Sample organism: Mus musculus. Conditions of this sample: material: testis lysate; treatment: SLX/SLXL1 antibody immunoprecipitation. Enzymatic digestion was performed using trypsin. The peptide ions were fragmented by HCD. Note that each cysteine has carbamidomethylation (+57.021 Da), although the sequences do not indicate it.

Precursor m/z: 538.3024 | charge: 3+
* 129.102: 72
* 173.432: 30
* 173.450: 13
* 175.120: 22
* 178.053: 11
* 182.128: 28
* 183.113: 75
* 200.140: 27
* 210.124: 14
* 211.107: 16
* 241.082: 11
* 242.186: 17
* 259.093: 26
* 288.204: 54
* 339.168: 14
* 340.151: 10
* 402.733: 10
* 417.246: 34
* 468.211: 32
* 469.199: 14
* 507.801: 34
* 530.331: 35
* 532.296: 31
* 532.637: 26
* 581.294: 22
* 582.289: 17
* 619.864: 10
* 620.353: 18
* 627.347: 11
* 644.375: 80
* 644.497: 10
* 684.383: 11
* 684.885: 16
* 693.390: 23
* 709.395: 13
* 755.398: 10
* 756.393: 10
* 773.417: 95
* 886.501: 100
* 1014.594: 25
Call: QVEELKLENLELR
Estimated confidence: very strong
Modifications: none
Molecular formula: C70H121N19O24
Monoisotopic mass: 1611.8832 Da
Explained intensity: 72%
Backbone bonds with an ion: 9 of 12
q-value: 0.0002
From protein: Cancer-associated gene 1 protein homolog (Cage1, Q5IR70)
Position in protein: 545-557
Organism: Mus musculus
Measured neutral mass: 1611.885 Da
Stretches of unproven order: Q1-V2, E3-L5
Peak labels:
mz,ion
886.501,y7
773.417,y6
644.375,y5
288.204,y2
530.331,y4
417.246,y3
507.801,y8++
468.211,b4-H2O
532.296,precursor-H2O+++
200.140,a2
259.093,int. EE
1014.594,y8
693.390,y11++
581.294,b5-H2O
175.120,y1
620.353,y10-NH3++
242.186,int. LK
684.885,y11-H2O++ isotope
211.107,b2-NH3
339.168,b3-H2O
210.124,b2-H2O
709.395,b6-H2O
684.383,y11-H2O++
627.347,y5-NH3
241.082,int. EE-H2O
619.864,y10-H2O++
756.393,y6-NH3
340.151,b3-NH3